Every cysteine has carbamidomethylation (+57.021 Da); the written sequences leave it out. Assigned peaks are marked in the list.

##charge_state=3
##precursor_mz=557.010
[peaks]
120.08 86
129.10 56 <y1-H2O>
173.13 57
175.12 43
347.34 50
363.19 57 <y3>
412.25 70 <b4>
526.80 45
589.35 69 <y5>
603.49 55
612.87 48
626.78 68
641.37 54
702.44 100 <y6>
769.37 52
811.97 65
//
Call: IGQLIVETLLLLSEK - fairly high
Modified residues: none; Matched intensity: 36%; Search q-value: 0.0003; Order not fixed by the main ion series: I1-L4, I5-L9, S13-K15

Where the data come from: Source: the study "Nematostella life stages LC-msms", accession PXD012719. The sample originates from Nematostella vectensis. Protease for the digest: trypsin. The measurements were made on Q Exactive. The software merged each recognised isotope cluster into one peak at charge 1.